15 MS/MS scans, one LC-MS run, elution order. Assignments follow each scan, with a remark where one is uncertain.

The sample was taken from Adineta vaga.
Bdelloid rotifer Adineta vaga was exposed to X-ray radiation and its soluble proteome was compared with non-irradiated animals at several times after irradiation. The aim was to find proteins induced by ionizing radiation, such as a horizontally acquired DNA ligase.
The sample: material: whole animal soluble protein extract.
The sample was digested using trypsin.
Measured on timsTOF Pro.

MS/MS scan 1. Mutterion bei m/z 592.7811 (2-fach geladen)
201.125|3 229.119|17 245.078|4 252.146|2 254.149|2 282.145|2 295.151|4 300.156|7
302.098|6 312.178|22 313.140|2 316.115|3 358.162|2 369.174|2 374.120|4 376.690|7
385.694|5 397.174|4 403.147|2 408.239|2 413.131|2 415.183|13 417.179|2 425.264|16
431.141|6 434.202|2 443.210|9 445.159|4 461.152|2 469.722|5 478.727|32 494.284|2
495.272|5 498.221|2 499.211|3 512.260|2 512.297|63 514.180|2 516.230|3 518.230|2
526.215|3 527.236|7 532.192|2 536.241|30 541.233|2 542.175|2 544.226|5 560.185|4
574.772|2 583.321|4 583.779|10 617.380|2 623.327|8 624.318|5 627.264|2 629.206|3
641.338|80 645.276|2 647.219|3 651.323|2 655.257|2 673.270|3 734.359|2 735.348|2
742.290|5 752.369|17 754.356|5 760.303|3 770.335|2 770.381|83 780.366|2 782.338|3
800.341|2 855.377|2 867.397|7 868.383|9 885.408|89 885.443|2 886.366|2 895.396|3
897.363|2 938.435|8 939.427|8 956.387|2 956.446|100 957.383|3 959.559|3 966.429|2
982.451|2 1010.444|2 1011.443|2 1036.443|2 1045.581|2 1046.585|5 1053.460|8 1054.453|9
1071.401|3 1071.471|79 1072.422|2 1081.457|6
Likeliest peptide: unassigned

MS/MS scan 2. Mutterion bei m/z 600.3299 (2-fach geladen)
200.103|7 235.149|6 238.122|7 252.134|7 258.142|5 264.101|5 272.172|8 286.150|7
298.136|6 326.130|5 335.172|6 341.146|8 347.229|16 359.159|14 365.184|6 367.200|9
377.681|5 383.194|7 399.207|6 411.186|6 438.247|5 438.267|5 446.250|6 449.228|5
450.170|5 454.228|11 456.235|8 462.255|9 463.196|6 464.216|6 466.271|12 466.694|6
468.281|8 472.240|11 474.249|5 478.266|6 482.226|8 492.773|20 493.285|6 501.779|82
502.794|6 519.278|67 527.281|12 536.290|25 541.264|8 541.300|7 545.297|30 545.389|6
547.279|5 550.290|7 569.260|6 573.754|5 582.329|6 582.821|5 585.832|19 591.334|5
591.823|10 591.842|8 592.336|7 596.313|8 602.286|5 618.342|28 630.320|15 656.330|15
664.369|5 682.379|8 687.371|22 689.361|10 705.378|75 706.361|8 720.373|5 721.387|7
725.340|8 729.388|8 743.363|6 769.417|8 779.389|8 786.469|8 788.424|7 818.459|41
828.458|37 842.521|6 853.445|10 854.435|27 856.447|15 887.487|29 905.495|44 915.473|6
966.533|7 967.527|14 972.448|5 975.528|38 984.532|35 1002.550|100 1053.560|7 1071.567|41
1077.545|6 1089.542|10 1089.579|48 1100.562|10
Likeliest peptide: no confident match

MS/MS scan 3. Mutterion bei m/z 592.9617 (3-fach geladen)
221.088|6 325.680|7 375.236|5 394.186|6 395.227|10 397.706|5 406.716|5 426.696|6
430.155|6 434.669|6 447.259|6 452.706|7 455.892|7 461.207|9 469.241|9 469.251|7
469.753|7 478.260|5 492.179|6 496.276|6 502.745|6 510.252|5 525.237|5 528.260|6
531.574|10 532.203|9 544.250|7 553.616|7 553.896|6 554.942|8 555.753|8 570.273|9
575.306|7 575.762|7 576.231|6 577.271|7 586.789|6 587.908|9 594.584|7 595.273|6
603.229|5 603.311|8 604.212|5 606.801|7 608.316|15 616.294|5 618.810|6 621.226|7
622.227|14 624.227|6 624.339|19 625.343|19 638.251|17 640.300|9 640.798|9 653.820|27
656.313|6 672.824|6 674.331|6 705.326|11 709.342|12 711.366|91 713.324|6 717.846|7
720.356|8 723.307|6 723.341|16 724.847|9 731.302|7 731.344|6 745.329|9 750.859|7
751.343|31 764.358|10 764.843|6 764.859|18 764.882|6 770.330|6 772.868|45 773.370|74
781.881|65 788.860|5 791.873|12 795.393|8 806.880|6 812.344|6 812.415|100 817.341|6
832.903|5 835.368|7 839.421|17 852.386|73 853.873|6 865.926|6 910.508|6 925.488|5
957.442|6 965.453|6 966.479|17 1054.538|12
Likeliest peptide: not identified

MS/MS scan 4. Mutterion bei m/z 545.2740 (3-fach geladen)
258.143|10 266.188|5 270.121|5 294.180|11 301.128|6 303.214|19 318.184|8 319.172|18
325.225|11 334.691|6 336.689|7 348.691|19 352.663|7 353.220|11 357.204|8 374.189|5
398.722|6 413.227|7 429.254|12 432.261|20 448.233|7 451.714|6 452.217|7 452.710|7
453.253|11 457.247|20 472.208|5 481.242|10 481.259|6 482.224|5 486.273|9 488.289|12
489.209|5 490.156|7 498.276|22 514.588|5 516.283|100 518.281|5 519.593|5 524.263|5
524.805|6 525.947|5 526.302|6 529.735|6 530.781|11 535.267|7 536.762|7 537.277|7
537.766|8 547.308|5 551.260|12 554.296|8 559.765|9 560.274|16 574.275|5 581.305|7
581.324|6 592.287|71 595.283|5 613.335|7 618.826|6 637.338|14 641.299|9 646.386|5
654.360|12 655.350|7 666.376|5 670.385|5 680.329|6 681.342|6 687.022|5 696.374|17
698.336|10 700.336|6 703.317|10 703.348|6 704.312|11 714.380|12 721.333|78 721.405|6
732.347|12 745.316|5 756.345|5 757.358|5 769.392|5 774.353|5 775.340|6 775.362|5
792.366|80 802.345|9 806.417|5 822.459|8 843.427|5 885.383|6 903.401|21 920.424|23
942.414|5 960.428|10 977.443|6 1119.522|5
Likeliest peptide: S[Dehydrated]LGLYPTQAEC[Carbamidomethyl]EKR, probability 40% / S[Dehydrated]LGIYPTQAEC[Carbamidomethyl]EKR, probability 40%
Leucine and isoleucine cannot be told apart here.
Peak identities, assuming the first: [(258.143, "internal-EK"), (303.214, "y2"), (325.225, "a4"), (353.220, "b4"), (432.261, "y3"), (451.714, "y7-H2O++"), (488.289, "a5"), (498.276, "b5-H2O"), (516.283, "b5"), (551.260, "y9-NH3++"), (559.765, "y9++"), (574.275, "y4-H2O"), (592.287, "y4"), (613.335, "b6"), (641.299, "y10++"), (696.374, "b7-H2O"), (703.317, "y5-H2O"), (704.312, "y5-NH3"), (714.380, "b7"), (721.333, "y5"), (774.353, "y6-H2O"), (775.340, "y6-NH3"), (775.362, "y6-H2O M+1"), (792.366, "y6"), (903.401, "y7-NH3"), (920.424, "y7")]

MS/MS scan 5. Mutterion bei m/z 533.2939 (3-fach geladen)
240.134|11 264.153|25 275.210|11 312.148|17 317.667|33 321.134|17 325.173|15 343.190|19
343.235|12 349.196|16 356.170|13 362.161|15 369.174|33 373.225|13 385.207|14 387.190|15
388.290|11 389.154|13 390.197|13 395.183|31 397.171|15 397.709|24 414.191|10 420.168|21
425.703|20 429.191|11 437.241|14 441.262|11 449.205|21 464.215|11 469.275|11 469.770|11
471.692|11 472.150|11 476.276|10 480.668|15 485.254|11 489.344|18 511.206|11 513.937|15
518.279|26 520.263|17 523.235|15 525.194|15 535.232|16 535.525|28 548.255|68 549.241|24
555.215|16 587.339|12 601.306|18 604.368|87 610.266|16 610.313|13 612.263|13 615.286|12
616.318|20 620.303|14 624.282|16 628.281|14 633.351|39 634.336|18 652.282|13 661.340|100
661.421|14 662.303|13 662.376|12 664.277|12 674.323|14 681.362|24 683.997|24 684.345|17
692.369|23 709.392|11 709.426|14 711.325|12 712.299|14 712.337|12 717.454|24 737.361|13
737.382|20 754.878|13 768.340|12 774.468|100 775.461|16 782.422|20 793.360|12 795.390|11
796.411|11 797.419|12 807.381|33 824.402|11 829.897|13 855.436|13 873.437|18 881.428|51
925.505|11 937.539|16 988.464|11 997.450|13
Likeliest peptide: LGS[Dehydrated]HNGLYGLDTIKK, probability 80%
Peak identities: [(240.134, "b3"), (275.210, "y2"), (321.134, "internal-S[Dehydrated]HN"), (343.235, "internal-TIK"), (387.190, "internal-GLDT"), (388.290, "y3"), (449.205, "internal-YGLD"), (469.275, "y8++"), (489.344, "y4"), (520.263, "a6"), (548.255, "b6"), (587.339, "y5-NH3"), (604.368, "y5"), (633.351, "a7"), (661.340, "b7"), (717.454, "y6"), (774.468, "y7"), (796.411, "a8"), (807.381, "b8-NH3"), (824.402, "b8"), (881.428, "b9"), (937.539, "y8")]

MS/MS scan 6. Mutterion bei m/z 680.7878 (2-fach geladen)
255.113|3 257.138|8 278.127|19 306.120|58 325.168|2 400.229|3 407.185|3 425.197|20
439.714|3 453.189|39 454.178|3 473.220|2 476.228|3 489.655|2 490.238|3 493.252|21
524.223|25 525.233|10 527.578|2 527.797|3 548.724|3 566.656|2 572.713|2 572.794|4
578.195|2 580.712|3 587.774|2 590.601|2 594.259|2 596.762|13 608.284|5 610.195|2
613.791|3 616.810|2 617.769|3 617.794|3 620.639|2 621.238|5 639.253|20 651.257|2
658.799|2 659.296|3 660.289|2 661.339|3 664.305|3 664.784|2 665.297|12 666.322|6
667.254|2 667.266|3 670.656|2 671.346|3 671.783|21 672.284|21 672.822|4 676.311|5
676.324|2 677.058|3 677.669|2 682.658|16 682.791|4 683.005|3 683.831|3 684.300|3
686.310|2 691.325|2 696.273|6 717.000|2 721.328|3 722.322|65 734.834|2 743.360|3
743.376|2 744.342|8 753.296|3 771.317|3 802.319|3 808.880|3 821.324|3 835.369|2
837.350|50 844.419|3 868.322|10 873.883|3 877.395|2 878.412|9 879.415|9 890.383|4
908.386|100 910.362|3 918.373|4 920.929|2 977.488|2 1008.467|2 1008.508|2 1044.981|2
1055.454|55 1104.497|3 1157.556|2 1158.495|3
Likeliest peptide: AN[Ammonia-loss]HFADGGDFGNR, probability 75%
Peak identities: [(278.127, "a3"), (306.120, "b3"), (425.197, "a4"), (453.189, "b4"), (476.228, "y4-NH3"), (493.252, "y4"), (524.223, "b5"), (596.762, "y11++"), (608.284, "y5"), (621.238, "b6-H2O"), (639.253, "b6"), (665.297, "y6"), (671.783, "parent-H2O++"), (672.284, "parent-H2O++ M+1"), (696.273, "b7"), (722.322, "y7"), (753.296, "b8"), (837.350, "y8"), (868.322, "b9"), (890.383, "y9-H2O"), (908.386, "y9"), (1055.454, "y10")]

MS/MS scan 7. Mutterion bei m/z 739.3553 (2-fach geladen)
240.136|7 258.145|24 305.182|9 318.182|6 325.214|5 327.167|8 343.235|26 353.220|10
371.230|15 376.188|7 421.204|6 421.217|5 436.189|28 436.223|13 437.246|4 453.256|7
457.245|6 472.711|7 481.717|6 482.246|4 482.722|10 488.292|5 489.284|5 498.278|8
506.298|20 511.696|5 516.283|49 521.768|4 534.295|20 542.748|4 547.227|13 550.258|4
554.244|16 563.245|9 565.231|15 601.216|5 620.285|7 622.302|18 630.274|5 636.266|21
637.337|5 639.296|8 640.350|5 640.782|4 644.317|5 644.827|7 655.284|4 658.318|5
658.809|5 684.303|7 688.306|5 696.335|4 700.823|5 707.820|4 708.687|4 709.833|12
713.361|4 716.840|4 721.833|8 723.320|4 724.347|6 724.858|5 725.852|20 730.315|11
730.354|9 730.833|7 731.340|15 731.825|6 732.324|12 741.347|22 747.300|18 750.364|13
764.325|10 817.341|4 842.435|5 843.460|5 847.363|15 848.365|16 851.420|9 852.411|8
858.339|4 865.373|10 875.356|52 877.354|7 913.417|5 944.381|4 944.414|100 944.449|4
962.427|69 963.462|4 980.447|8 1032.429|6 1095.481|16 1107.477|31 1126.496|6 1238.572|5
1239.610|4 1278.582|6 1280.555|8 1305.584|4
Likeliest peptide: no confident match

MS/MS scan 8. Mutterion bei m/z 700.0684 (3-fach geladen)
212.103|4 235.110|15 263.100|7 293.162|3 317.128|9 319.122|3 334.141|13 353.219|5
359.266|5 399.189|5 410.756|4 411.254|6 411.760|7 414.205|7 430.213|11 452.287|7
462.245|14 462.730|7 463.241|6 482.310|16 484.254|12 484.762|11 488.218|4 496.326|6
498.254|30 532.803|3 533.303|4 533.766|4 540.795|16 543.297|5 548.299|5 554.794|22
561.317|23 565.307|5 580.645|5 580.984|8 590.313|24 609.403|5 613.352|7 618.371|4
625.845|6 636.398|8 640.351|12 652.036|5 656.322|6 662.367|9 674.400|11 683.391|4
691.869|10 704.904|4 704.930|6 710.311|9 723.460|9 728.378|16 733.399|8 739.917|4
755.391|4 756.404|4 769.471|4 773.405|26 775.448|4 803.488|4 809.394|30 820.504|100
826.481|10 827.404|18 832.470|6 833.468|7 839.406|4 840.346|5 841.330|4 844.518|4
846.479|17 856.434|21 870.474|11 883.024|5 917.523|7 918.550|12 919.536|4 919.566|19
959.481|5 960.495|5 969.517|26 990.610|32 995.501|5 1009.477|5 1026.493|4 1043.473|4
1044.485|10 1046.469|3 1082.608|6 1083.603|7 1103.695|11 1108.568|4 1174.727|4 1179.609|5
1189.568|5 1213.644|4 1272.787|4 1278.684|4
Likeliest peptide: unknown

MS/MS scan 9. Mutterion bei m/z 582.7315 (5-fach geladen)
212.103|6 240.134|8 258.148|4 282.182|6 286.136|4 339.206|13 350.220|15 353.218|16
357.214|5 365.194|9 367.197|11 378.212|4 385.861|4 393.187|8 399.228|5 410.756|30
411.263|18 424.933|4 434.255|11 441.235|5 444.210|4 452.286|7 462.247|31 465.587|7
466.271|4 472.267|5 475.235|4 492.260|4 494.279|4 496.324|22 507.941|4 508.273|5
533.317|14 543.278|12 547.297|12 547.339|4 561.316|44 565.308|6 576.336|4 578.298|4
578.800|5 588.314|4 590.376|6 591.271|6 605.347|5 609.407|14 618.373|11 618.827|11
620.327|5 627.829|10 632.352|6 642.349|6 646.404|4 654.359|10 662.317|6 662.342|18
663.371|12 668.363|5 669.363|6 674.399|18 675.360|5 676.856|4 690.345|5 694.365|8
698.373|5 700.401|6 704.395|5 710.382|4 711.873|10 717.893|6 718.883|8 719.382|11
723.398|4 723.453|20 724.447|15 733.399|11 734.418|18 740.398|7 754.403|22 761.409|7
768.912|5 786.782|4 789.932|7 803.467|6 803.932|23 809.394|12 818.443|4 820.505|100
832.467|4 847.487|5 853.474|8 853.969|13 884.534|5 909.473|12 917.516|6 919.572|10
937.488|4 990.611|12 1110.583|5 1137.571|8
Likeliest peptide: EGVVVAEKDFGLD[Methyl]KHPAIAVPNIHVIK, probability 15% / EGVVVAE[Methyl]KDFGLDKHPAIAVPNIHVIK, probability 15%
Positional isomers that this scan does not fully resolve.
Peak identities, assuming the first: [(258.148, "a3"), (282.182, "internal-PAI"), (286.136, "b3"), (350.220, "internal-IHV"), (353.218, "internal-PAIA"), (365.194, "internal-NIH"), (367.197, "b4-H2O"), (410.756, "y7++"), (444.210, "internal-AEKD"), (452.286, "internal-PAIAV"), (462.247, "internal-PNIH"), (466.271, "b5-H2O"), (492.260, "internal-D[Methyl]KHP"), (496.324, "y4"), (561.316, "internal-PNIHV"), (609.407, "y5"), (674.399, "internal-PNIHVI"), (723.453, "y6"), (820.505, "y7"), (909.473, "b9-H2O"), (919.572, "y8"), (990.611, "y9")]

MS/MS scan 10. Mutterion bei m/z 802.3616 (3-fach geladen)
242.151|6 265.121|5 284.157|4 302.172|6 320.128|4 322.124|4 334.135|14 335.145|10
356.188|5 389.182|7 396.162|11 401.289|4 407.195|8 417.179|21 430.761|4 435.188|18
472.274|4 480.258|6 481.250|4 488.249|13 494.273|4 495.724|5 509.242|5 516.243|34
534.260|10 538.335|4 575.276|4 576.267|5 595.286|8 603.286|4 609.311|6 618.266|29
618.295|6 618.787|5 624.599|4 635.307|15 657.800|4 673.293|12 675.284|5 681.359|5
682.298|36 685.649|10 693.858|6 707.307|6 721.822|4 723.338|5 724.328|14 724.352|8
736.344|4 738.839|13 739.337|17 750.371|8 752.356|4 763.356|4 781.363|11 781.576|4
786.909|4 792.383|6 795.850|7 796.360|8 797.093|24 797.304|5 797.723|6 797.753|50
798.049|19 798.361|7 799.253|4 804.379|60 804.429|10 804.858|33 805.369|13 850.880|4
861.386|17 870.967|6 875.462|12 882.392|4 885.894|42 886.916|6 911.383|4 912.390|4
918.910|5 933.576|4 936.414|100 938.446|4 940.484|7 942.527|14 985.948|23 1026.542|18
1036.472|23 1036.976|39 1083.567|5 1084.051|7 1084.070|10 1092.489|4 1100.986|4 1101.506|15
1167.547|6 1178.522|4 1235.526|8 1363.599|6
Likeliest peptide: unidentified

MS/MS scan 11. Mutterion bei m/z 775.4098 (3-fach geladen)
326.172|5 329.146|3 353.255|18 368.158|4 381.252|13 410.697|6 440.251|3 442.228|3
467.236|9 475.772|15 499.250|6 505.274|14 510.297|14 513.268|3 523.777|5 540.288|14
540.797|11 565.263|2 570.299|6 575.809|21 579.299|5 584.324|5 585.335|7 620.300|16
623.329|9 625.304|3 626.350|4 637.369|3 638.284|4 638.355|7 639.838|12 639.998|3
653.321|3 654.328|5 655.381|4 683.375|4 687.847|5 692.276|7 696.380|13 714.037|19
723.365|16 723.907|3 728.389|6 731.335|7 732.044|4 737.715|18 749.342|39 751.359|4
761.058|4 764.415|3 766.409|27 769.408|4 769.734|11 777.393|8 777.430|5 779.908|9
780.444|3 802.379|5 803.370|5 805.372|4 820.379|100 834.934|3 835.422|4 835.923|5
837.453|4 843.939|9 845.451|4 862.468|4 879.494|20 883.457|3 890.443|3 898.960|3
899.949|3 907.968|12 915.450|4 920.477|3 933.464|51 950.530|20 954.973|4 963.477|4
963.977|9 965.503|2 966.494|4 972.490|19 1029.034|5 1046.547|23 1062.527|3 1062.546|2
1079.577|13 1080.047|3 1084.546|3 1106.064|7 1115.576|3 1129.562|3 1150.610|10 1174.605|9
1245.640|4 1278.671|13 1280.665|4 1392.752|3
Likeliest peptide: IAT[Dehydrated]LEQQLAEAQLIAEDSDRK, probability 85%
Peak identities: [(326.172, "internal-T[Dehydrated]LE"), (329.146, "internal-EAQ"), (353.255, "a4"), (381.252, "b4"), (410.697, "y7++"), (442.228, "internal-QLAE"), (467.236, "y8++"), (499.250, "internal-LEQQ"), (505.274, "y4"), (510.297, "b5"), (523.777, "y9++"), (579.299, "y10-NH3++"), (620.300, "y5"), (623.329, "y11++"), (638.355, "b6"), (687.847, "y12++"), (714.037, "y19+++"), (723.365, "y13++"), (731.335, "y6-H2O"), (737.715, "y20+++"), (749.342, "y6"), (766.409, "b7"), (769.408, "parent-H2O+++"), (769.734, "parent-NH3+++"), (779.908, "y14++"), (820.379, "y7"), (834.934, "y15-H2O++"), (835.422, "y15-NH3++"), (835.923, "y15-NH3++ M+1"), (843.939, "y15++"), (862.468, "b8-NH3"), (879.494, "b8"), (898.960, "y16-H2O++"), (907.968, "y16++"), (915.450, "y8-H2O"), (933.464, "y8"), (950.530, "b9"), (963.477, "y17-H2O++"), (963.977, "y17-NH3++"), (972.490, "y17++"), (1029.034, "y18++"), (1046.547, "y9"), (1062.546, "b10-NH3"), (1079.577, "b10"), (1106.064, "y20++"), (1150.610, "b11"), (1174.605, "y10"), (1245.640, "y11"), (1278.671, "b12")]

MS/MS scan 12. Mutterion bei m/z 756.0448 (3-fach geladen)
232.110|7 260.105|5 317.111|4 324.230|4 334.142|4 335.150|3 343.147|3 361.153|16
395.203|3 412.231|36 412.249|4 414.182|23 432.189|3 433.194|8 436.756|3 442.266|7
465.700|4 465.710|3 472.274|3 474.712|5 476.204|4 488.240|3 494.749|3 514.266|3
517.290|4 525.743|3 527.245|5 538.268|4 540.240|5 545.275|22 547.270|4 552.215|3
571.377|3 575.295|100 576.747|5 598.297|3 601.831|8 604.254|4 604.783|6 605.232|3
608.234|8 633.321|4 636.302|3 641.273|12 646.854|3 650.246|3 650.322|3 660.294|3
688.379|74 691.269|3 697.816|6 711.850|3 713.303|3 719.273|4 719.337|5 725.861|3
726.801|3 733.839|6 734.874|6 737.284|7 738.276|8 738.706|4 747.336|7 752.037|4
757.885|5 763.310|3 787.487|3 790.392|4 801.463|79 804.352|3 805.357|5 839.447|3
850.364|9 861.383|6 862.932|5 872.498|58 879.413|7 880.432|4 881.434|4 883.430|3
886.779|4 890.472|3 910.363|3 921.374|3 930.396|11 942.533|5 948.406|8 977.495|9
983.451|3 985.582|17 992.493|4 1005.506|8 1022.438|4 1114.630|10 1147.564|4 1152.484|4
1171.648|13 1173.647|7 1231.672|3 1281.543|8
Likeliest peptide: C[Carbamidomethyl]VTAISDGGSFGELALIYGT[Dehydrated]PR, probability 85%
Peak identities: [(232.110, "a2"), (260.105, "b2"), (317.111, "internal-SDGG"), (334.142, "internal-FGE"), (343.147, "b3-H2O"), (361.153, "b3"), (395.203, "y4-NH3"), (412.231, "y4"), (414.182, "b4-H2O"), (432.189, "b4"), (436.756, "y8++"), (545.275, "b5"), (575.295, "y5"), (688.379, "y6"), (719.337, "a7"), (747.336, "b7"), (801.463, "y7"), (804.352, "b8"), (861.383, "b9"), (872.498, "y8"), (930.396, "b10-H2O"), (948.406, "b10"), (985.582, "y9"), (1114.630, "y10"), (1152.484, "b12"), (1171.648, "y11"), (1281.543, "b13")]

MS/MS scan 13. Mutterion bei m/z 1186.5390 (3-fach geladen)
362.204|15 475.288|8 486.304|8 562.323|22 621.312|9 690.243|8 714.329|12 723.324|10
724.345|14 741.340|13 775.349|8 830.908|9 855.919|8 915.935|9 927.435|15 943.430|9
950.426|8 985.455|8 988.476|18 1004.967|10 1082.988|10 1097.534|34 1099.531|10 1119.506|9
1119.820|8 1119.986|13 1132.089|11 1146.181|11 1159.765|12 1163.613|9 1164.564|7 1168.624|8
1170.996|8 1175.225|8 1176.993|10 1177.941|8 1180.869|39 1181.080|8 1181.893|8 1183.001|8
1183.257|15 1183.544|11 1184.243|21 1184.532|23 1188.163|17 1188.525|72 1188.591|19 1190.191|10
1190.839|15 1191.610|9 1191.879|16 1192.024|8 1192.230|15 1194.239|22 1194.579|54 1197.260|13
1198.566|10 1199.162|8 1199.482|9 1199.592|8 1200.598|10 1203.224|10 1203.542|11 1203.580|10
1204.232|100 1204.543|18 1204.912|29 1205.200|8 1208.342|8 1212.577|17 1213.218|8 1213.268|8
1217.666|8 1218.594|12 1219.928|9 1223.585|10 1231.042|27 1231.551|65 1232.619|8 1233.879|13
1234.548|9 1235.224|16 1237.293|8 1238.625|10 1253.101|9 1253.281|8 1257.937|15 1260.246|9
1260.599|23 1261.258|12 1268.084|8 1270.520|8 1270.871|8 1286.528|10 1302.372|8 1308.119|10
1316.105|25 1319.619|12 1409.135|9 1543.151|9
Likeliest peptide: TTIFDYWGIPEHQAWYNN[Deamidated]GAC[Carbamidomethyl]DGGQLTVSQK, probability 65% / TTIFDYWGIPEHQAWYN[Deamidated]NGAC[Carbamidomethyl]DGGQLTVSQK, probability 10%
Positional isomers that this scan does not fully resolve.
Peak identities, assuming the first: [(362.204, "y3"), (562.323, "y5"), (723.324, "b6-H2O"), (741.340, "b6"), (775.349, "y15++"), (927.435, "b7"), (985.455, "y18++"), (1004.967, "b16++"), (1097.534, "b9"), (1119.506, "b18++"), (1180.869, "parent-NH3+++"), (1183.544, "b20++"), (1194.579, "b10"), (1231.042, "y22++"), (1231.551, "y22++ M+1"), (1316.105, "y24++"), (1409.135, "y25++")]

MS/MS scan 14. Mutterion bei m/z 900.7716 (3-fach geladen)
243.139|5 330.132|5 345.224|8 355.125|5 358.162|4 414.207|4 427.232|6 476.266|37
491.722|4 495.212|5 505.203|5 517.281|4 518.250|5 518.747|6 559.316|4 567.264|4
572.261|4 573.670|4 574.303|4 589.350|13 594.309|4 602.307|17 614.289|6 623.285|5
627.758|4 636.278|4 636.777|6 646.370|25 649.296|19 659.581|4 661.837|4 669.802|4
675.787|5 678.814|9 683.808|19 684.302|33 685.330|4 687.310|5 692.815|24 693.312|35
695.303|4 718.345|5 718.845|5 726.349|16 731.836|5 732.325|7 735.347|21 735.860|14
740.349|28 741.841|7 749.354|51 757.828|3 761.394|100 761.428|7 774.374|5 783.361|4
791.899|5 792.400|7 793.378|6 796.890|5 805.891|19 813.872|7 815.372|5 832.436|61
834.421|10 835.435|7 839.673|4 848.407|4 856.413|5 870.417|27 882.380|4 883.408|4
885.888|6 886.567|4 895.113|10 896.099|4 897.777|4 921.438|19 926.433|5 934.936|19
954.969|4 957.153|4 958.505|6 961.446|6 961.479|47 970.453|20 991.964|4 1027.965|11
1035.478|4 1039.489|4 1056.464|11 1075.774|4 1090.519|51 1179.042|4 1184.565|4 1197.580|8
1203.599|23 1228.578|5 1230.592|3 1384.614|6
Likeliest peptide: IEN[Deamidated]HQGIQNFDSILEEADGIMVAR, probability 95%
Peak identities: [(330.132, "internal-EEA"), (345.224, "y3"), (358.162, "b3"), (427.232, "internal-QGIQ"), (476.266, "y4"), (495.212, "b4"), (505.203, "internal-QNFD"), (518.250, "b9++"), (518.747, "b9++ M+1"), (589.350, "y5"), (602.307, "y11++"), (623.285, "b5"), (646.370, "y6"), (649.296, "b11++"), (683.808, "b12-H2O++"), (684.302, "b12-NH3++"), (692.815, "b12++"), (693.312, "b12++ M+1"), (740.349, "b13-H2O++"), (749.354, "b13++"), (761.394, "y7"), (793.378, "b7"), (796.890, "b14-H2O++"), (805.891, "b14++"), (832.436, "y8"), (870.417, "b15++"), (921.438, "b8"), (926.433, "b16-NH3++"), (934.936, "b16++"), (961.446, "b17-H2O++"), (961.479, "y9"), (970.453, "b17++"), (1027.965, "b18++"), (1035.478, "b9"), (1056.464, "b19++"), (1090.519, "y10"), (1203.599, "y11"), (1384.614, "b12")]

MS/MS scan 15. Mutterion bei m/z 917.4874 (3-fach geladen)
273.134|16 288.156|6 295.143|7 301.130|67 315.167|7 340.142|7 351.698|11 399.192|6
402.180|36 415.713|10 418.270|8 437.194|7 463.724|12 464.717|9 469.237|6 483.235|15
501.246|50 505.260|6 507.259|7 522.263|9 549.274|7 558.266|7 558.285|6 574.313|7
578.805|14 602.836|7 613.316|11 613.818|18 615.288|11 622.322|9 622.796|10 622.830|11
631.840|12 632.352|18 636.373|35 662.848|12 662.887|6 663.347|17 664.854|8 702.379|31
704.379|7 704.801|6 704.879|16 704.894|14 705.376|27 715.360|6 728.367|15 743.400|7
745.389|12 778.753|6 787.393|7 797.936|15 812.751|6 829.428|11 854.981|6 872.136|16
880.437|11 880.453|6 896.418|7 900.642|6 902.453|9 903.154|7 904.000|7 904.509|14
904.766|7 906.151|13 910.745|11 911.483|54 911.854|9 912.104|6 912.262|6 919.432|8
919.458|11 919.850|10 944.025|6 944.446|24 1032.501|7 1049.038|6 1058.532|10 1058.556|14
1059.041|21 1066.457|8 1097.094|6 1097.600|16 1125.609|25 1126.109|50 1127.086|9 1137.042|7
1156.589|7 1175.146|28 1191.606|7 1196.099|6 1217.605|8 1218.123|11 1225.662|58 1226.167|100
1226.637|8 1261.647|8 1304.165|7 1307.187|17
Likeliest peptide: unidentified